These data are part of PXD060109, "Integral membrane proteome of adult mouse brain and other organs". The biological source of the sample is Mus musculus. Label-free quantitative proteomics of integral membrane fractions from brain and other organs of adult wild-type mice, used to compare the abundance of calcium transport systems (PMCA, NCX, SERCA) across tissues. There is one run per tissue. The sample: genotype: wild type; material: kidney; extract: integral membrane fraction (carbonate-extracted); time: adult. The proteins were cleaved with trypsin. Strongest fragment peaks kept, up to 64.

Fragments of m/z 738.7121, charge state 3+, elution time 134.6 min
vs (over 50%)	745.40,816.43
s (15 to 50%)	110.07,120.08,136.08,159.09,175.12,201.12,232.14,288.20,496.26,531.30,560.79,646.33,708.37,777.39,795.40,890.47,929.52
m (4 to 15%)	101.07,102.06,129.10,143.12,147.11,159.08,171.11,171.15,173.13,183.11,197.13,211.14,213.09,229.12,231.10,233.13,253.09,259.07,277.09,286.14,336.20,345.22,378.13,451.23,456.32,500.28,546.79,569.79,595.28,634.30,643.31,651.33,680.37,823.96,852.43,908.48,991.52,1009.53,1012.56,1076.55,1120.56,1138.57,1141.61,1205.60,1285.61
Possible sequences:
  VVHDSGLSLTEM(ox)IAVDWIGR (prob. 0.99)
Elemental formula: C97H156N26O31S; Monoisotopic mass: 2213.1151 Da; Precursor mass error: -0.3 ppm; Protein match: Low-density lipoprotein receptor-related protein 2 (Lrp2, A2ARV4); Location: 1503-1522; Protein's organism: Mus musculus
Peak assignments:
y1 175.12
y2 232.14
y3 345.22
y4 531.30
y5 646.33
y6 745.40
y7 816.43
y8 929.52
y9 1076.55
y10 1205.60
b3 336.20
b4 451.23
b6 595.28
b7 708.37
b8 795.40
b9 908.48
b10 1009.53
b11 1138.57
b11++ 569.79
b12 1285.61
b12++ 643.31
y9-CH4SO 1012.56
b8-H2O 777.39
b9-H2O 890.47
b10-H2O 991.52
b10-H2O++ 496.26
b11-H2O 1120.56
b11-H2O++ 560.79
b12-H2O++ 634.30
a2 171.15
a7 680.37
GL-CO internal 143.12
GL internal 171.11
LS-CO internal 173.13
LS-H2O internal 183.11
LS internal 201.12
TE-H2O internal 213.09
TE internal 231.10
HD internal 253.09
EM(ox)-H2O internal 259.07
EM(ox) internal 277.09
AVD internal 286.14
TEM(ox) internal 378.13
E immonium 102.06
H immonium 110.07
W immonium 159.09